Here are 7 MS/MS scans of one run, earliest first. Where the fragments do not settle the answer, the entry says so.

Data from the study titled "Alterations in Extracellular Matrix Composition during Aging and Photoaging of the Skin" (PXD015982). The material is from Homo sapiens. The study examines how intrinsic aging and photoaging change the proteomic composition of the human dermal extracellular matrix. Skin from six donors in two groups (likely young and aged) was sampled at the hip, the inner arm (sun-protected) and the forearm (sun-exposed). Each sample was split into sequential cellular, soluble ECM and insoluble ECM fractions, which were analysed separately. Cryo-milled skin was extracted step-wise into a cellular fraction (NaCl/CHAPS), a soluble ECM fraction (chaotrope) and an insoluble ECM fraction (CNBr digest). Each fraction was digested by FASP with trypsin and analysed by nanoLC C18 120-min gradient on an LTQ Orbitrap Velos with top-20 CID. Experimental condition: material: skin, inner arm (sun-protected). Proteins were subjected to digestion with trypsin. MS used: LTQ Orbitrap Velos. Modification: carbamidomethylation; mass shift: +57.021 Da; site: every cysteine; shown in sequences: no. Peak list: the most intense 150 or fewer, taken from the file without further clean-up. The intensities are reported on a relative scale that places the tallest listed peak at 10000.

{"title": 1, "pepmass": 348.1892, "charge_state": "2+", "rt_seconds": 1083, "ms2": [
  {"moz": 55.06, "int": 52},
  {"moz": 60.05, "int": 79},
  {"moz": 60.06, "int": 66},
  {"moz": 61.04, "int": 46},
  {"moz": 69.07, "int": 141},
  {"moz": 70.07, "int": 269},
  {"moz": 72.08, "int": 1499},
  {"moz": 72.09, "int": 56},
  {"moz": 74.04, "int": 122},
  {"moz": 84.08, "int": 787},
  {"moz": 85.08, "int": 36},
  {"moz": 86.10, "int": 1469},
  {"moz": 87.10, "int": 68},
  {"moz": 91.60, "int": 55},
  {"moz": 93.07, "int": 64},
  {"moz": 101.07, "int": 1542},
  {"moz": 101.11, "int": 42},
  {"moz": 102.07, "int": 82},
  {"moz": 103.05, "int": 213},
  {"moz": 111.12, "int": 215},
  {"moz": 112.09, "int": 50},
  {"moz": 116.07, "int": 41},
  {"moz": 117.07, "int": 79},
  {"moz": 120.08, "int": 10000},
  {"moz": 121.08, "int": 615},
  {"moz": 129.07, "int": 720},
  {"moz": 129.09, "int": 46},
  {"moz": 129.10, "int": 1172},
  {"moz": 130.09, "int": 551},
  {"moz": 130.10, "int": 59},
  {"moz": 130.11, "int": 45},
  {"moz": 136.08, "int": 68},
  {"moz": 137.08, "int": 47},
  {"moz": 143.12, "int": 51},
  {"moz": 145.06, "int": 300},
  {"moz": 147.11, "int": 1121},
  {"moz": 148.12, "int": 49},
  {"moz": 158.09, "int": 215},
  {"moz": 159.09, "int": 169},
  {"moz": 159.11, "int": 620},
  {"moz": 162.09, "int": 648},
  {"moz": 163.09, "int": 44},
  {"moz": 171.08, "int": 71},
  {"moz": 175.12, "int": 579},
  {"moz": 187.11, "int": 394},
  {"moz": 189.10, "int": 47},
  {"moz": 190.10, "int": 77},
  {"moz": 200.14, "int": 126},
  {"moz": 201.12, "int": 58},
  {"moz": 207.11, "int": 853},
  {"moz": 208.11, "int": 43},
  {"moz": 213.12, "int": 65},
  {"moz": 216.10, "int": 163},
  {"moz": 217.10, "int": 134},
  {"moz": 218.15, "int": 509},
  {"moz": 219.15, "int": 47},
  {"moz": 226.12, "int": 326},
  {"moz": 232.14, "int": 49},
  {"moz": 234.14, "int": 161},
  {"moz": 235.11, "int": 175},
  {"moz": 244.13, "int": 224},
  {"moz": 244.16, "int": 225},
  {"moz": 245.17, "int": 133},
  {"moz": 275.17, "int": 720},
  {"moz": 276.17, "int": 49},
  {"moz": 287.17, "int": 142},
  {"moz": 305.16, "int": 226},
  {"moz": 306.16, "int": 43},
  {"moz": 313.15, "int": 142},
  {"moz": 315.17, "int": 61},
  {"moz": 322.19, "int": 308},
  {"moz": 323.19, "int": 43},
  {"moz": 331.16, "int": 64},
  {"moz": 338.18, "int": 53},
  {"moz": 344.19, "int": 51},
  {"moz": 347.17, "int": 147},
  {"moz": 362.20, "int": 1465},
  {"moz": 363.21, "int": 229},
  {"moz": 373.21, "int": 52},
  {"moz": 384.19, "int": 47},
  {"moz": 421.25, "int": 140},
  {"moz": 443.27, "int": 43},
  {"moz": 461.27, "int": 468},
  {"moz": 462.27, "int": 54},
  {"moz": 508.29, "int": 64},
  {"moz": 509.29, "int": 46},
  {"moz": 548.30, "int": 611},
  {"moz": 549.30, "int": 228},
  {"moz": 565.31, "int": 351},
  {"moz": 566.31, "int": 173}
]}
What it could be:
#1 FSVSGAK (firm)
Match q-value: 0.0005 | Order not fixed by the main ion series: none
Peak assignments: y1+ 147.11; y2+ 218.15; y3+ 275.17; y4+ 362.20; y5+ 461.27; y6+ 548.30; b2+ 235.11; y1-H2O+ 129.10; y1-NH3+ 130.09; y2-H2O+ 200.14; y2-NH3+ 201.12; y4-H2O+ 344.19; b2-H2O+ 217.10; a2+ 207.11; GA-CO internal 101.07; SG-CO internal 117.07; GA internal 129.07; SG internal 145.06; SV-CO internal 159.11; SV internal 187.11; SGA internal 216.10; VSG-H2O internal 226.12; VSG internal 244.13; VSGA internal 315.17; SVSG internal 331.16; immonium S 60.05; immonium V 72.08; immonium K-NH3 84.08; immonium K 101.11; immonium F 120.08; immonium K-NH3 isotope 85.08; GA-CO internal isotope 102.07; immonium F isotope 121.08; y1-H2O+ isotope 130.11; y1+ isotope 148.12; a2+ isotope 208.11; y2+ isotope 219.15; y3+ isotope 276.17; y4+ isotope 363.21; y5+ isotope 462.27; y6+ isotope 549.30

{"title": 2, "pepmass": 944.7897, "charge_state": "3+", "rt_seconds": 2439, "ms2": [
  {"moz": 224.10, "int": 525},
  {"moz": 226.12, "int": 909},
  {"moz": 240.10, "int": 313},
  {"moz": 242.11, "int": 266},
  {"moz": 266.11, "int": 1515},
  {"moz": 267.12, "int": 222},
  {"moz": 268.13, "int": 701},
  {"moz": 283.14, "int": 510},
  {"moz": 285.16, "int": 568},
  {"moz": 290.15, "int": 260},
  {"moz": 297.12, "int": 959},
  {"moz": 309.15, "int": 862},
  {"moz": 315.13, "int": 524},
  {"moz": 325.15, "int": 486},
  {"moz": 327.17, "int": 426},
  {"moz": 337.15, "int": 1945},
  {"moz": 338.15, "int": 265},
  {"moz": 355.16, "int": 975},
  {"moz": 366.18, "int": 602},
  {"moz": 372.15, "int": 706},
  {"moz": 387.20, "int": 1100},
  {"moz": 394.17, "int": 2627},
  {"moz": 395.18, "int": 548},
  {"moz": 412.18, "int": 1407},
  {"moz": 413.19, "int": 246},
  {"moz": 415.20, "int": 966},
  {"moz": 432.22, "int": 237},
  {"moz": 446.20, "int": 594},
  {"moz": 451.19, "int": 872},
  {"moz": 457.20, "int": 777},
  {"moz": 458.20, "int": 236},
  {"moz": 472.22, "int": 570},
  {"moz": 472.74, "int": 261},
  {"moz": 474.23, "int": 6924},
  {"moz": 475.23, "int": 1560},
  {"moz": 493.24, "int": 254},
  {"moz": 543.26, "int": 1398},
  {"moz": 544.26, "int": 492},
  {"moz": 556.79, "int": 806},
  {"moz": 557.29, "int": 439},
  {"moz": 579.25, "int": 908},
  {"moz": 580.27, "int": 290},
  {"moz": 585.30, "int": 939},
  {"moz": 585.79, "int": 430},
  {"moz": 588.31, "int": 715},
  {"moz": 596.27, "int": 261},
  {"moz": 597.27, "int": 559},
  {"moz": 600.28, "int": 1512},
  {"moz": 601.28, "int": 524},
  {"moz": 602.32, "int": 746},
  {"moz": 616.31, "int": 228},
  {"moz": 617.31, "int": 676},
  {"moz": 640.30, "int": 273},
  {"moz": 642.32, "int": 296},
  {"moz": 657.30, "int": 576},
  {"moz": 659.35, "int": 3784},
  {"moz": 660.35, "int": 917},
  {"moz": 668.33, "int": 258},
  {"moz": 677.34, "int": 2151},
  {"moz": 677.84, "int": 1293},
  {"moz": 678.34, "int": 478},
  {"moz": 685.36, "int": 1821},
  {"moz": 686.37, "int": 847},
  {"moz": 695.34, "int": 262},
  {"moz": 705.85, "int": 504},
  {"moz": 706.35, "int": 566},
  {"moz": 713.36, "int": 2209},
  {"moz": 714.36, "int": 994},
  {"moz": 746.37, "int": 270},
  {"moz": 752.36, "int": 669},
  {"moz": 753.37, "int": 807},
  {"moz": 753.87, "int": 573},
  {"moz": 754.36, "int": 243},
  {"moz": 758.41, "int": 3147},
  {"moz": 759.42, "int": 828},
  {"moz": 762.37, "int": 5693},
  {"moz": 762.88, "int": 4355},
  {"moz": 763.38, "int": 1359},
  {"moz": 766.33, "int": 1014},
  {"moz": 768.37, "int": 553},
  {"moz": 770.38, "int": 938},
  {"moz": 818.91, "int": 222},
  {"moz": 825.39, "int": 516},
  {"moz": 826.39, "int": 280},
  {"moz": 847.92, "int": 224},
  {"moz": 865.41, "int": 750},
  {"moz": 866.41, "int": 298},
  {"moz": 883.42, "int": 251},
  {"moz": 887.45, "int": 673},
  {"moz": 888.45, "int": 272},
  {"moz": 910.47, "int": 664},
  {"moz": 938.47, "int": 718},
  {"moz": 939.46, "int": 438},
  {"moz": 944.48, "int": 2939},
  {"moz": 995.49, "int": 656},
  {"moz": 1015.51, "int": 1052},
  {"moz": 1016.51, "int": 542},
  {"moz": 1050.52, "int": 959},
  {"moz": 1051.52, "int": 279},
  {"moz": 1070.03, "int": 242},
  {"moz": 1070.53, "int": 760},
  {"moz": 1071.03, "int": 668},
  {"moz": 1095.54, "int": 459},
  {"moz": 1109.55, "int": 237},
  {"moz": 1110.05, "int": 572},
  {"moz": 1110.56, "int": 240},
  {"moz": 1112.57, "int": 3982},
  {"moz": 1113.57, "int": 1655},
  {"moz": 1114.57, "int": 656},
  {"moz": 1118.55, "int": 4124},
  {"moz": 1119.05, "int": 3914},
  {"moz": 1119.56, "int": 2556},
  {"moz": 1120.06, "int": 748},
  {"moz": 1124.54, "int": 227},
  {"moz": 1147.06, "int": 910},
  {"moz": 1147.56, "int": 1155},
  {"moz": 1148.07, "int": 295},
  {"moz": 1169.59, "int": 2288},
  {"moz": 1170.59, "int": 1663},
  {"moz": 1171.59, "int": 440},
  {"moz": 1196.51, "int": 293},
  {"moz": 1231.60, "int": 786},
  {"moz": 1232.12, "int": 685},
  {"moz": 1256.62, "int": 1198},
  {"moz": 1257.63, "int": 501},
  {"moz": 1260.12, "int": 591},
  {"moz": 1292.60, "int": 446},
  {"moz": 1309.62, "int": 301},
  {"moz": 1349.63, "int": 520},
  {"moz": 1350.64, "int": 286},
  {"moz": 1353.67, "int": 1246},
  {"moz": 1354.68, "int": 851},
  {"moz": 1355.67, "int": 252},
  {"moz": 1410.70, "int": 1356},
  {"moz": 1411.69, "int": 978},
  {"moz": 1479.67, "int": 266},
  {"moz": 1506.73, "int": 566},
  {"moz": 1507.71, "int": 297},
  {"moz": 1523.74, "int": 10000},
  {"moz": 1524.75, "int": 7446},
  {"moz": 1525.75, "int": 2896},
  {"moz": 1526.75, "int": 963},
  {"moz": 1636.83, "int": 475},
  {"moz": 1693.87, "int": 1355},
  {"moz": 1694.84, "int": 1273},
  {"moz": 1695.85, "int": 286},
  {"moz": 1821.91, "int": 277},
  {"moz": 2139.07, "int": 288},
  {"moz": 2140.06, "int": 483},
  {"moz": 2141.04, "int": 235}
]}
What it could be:
#1 M[+15.9949]SAGQALDHPWVITMAAGSSM[+15.9949]KNLQR (tentative)
#2 M[+15.9949]SAGQALDHPWVITM[+15.9949]AAGSSMKNLQR (speculative)
The fragments leave the site open.
Peak assignments, assuming the first: y13+ 1410.70; y13++ 705.85; b12+ 1309.62; b14+ 1523.74; b14++ 762.37; y12-NH3+ 1292.60; y19-H2O+ 2140.06; y19-H2O++ 1070.53; b7-H2O+ 657.30; b11-NH3++ 597.27; b14-NH3+ 1506.73; b14-H2O++ 753.37; b24-H2O++ 1256.62; y13++ isotope 706.35; b14-H2O++ isotope 753.87; b14++ isotope 762.88; b14++ 2nd isotope 763.38; y19-H2O++ isotope 1071.03; b14+ isotope 1524.75; b14+ 2nd isotope 1525.75; b14+ 3rd isotope 1526.75

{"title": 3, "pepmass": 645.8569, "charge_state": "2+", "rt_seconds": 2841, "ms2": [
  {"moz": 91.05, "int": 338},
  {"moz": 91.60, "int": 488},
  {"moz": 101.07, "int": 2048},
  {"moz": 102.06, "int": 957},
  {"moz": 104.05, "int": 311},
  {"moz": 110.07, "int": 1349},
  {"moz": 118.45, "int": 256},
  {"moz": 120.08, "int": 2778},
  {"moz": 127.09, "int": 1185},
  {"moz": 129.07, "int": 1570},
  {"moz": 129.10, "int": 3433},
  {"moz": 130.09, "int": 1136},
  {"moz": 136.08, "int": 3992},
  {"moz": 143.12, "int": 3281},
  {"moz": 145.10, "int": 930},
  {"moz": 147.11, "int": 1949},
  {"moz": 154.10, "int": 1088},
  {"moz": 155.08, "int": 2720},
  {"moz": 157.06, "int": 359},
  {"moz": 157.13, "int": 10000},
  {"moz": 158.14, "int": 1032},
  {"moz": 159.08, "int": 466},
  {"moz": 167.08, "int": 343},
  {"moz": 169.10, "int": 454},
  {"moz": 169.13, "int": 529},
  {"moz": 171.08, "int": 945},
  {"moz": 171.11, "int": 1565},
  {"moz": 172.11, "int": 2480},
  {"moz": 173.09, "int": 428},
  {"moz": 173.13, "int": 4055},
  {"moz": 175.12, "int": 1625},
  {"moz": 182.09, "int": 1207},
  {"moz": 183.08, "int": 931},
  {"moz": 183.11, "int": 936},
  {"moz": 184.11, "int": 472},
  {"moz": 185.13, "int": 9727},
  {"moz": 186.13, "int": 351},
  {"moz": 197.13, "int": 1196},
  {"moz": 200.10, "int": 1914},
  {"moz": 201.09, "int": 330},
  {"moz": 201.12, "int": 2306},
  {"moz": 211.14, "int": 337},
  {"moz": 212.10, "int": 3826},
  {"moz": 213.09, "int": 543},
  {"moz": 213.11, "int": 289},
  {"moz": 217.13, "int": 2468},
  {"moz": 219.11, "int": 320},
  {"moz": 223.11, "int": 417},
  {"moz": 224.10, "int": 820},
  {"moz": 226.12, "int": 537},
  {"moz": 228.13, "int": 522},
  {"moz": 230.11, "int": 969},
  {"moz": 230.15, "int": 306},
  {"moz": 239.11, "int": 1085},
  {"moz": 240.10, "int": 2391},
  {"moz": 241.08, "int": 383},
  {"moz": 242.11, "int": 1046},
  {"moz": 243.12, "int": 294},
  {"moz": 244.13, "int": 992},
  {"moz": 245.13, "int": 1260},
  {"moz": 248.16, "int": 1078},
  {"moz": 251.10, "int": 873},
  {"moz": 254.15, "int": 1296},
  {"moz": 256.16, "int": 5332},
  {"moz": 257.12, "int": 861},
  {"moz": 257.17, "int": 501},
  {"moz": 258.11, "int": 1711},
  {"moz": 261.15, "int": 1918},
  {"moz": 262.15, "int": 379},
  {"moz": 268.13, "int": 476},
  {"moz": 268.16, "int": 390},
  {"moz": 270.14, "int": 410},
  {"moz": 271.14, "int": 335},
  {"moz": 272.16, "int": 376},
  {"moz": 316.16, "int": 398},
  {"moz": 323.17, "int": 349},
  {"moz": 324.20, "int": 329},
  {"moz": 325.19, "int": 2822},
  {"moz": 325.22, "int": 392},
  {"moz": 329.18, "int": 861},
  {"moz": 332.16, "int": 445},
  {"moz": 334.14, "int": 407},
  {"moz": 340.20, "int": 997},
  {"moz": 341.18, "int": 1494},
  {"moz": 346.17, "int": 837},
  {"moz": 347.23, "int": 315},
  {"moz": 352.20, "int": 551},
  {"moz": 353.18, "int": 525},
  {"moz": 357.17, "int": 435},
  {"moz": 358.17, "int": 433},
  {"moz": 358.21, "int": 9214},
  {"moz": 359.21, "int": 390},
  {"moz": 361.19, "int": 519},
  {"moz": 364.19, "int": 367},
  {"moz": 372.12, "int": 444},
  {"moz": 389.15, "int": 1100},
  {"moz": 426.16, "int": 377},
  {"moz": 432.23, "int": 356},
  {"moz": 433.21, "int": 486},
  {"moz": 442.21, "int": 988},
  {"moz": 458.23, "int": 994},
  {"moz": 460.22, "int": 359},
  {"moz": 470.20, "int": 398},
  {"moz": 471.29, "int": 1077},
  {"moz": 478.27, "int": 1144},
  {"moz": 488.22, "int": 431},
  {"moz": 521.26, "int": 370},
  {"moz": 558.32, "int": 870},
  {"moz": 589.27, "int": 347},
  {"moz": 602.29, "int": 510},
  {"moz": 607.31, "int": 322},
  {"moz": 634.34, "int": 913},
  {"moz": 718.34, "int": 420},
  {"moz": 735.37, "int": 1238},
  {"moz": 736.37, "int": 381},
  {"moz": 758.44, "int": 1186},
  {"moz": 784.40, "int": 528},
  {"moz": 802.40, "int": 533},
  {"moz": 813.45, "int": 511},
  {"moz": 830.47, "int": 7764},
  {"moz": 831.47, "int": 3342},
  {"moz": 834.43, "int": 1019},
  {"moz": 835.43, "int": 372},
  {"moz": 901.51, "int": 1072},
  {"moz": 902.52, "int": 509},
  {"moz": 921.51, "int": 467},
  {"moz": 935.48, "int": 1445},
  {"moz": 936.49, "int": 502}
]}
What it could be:
#1 QAGLYSISLPNK (firm)
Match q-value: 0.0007 | Order not fixed by the main ion series: Q1-A2, S6-I7
Peak assignments: y1+ 147.11; y2+ 261.15; y3+ 358.21; y4+ 471.29; y5+ 558.32; y7+ 758.44; y8+ 921.51; b2+ 200.10; b3+ 257.12; y1-H2O+ 129.10; y1-NH3+ 130.09; y2-NH3+ 244.13; y3-H2O+ 340.20; y3-NH3+ 341.18; b2-H2O+ 182.09; b2-NH3+ 183.08; b3-H2O+ 239.11; b3-NH3+ 240.10; b4-H2O+ 352.20; b4-NH3+ 353.18; b6-H2O+ 602.29; b8-H2O+ 802.40; a1+ 101.07; a2+ 172.11; LPN internal 325.19; LYS-H2O internal 346.17; LYS internal 364.19; immonium Y 136.08; y3+ isotope 359.21
Probable co-eluting peptide: AIAVTVQEMVTK, 2+, precursor 645.36. Ions: b2+ 185.13; y2+ 248.16; b3+ 256.16; y3+ 347.23; y4+ 478.27; y5+ 607.31; y6+ 735.37; y7+ 834.43

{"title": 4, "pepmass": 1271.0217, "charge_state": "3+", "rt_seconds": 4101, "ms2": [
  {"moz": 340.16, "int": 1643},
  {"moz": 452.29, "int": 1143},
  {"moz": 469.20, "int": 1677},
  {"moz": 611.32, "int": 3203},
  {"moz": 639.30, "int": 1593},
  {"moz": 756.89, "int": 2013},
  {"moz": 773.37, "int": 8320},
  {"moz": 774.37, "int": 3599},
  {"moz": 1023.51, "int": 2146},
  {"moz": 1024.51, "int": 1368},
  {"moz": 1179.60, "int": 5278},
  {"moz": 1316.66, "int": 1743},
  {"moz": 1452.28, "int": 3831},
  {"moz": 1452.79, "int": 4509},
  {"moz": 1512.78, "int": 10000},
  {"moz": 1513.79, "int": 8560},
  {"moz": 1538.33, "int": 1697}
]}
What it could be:
#1 GLVPQNEGLPLLQVQLATGGVVDPVHGVHLPQAAACR (tentative)
Peak assignments: y7+ 773.37; y9+ 1023.51; y11+ 1179.60; y12+ 1316.66; y14+ 1512.78; y14++ 756.89; y28++ 1452.28; PQN internal 340.16; PLLQ internal 452.29; PQNE internal 469.20; PQNEGL internal 639.30; y7+ isotope 774.37; y9+ isotope 1024.51; y28++ isotope 1452.79; y14+ isotope 1513.79

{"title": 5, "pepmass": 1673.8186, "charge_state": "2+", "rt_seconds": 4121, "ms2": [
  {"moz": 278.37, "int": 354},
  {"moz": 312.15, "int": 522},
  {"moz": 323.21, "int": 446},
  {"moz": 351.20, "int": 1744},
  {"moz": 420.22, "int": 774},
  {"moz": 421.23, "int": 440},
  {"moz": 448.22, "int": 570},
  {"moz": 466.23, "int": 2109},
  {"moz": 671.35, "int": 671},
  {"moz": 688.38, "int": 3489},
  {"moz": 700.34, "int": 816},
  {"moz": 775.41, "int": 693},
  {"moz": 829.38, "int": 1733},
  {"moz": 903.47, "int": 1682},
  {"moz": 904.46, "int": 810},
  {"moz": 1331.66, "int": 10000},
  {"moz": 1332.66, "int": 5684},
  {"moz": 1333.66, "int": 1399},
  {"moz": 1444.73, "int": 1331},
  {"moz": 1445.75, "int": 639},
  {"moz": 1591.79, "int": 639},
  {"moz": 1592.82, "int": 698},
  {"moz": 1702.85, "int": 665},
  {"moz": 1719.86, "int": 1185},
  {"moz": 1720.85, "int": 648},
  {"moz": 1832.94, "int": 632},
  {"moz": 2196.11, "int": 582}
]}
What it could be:
#1 TEWTPAPGPVDAYEIQFIPTTEGASPPFTAR (good)
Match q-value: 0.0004 | Order not fixed by the main ion series: T1-D11, A12-E14, P19-E22, G23-A24, P26-R31
Peak assignments: y6+ 688.38; y7+ 775.41; y9+ 903.47; y13+ 1331.66; y14+ 1444.73; y15+ 1591.79; y16+ 1719.86; y17+ 1832.94; y20+ 2196.11; y6-NH3+ 671.35; y16-NH3+ 1702.85; PVD internal 312.15; PGPV internal 351.20; PAPGP internal 420.22; PGPVD internal 466.23; PAPGP internal isotope 421.23; y13+ isotope 1332.66; y13+ 2nd isotope 1333.66; y14+ isotope 1445.75; y16+ isotope 1720.85

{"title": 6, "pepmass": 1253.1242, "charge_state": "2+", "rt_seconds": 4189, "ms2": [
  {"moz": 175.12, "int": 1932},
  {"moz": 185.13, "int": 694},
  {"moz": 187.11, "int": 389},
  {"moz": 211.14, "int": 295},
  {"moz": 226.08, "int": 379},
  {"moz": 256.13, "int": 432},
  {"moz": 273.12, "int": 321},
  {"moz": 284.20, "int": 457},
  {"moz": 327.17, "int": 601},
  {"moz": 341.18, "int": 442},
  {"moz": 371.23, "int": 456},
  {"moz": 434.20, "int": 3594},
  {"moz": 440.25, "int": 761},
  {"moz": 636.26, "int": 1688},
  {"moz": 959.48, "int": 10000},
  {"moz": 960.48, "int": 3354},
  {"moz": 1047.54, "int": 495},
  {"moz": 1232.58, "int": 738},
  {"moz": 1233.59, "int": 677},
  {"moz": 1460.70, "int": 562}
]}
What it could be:
#1 ALVSSVIDNFNIASDPLISDSGDR (good)
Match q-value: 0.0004 | Order not fixed by the main ion series: A1-L2, S5-I12, A13-D15, P16-I18, S19-D20, S21-D23
Peak assignments: y1+ 175.12; y4+ 434.20; y6+ 636.26; y9+ 959.48; y12+ 1232.58; b2+ 185.13; b3+ 284.20; b4+ 371.23; y2-NH3+ 273.12; b5-H2O+ 440.25; VS internal 187.11; PL internal 211.14; y9+ isotope 960.48; y12+ isotope 1233.59

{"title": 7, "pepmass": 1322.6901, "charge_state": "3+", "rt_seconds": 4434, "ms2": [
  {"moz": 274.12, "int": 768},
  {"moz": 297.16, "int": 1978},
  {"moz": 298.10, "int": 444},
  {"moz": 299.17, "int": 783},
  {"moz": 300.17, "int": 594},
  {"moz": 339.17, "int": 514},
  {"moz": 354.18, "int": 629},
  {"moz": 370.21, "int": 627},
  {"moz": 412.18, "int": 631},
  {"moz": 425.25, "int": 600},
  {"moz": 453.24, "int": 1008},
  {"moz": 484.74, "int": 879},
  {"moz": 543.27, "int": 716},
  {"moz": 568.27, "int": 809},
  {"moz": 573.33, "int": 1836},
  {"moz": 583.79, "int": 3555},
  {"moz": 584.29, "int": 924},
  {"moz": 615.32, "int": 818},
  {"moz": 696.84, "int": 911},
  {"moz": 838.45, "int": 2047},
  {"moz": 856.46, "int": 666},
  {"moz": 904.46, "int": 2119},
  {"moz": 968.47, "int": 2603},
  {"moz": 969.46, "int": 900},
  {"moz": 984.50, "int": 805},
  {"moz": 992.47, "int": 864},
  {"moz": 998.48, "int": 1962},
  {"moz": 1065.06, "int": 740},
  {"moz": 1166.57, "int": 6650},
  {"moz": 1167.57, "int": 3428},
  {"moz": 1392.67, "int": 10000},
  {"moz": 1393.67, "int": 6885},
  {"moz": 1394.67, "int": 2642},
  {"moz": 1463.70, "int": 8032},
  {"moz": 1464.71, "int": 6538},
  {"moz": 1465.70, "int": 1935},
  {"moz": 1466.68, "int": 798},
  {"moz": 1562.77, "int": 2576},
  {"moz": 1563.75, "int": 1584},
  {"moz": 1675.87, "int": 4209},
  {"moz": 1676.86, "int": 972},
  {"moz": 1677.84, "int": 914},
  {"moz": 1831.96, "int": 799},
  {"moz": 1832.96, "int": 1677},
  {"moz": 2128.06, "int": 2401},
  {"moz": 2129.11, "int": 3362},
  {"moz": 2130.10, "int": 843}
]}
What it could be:
#1 ALGQSWLEVQLATGGLVDPAQGVLVAPEPACHQGLLDR (good)
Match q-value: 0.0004 | Order not fixed by the main ion series: A1-Q4, S5-V9, Q10-Q21, G22-V23, P27-E28, P29-A30, H32-Q33, G34-R38
Peak assignments: y5+ 573.33; y7+ 838.45; y8+ 998.48; y10+ 1166.57; y10++ 583.79; y12+ 1392.67; y12++ 696.84; y13+ 1463.70; y14+ 1562.77; y15+ 1675.87; y17+ 1831.96; b4+ 370.21; b9+ 984.50; SW internal 274.12; PAQ internal 297.16; CH internal 298.10; LGQ internal 299.17; WL internal 300.17; PAQG internal 354.18; PAQGV internal 453.24; y10++ isotope 584.29; y10+ isotope 1167.57; y12+ isotope 1393.67; y12+ 2nd isotope 1394.67; y13+ isotope 1464.71; y13+ 2nd isotope 1465.70; y15+ isotope 1676.86; y17+ isotope 1832.96